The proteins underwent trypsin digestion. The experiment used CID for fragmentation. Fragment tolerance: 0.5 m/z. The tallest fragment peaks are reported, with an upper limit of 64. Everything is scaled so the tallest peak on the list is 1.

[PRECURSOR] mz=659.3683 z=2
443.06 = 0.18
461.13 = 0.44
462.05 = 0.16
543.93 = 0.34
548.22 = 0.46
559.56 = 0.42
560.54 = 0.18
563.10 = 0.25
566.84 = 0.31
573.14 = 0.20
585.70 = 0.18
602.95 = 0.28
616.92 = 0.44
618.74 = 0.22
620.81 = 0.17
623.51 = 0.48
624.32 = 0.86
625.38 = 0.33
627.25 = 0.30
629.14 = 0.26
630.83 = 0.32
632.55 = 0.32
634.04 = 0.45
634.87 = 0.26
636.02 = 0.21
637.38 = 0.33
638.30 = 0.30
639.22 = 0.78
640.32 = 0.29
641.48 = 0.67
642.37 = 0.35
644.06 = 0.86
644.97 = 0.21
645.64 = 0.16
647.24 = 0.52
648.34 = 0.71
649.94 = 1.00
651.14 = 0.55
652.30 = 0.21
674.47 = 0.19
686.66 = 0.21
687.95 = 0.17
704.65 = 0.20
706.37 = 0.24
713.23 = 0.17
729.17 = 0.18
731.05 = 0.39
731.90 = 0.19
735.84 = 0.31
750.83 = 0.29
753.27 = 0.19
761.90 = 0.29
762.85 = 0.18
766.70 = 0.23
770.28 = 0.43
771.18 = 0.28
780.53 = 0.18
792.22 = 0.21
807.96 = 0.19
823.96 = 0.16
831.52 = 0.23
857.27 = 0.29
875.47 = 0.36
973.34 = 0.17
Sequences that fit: not identified
Observed mass: 1316.722 Da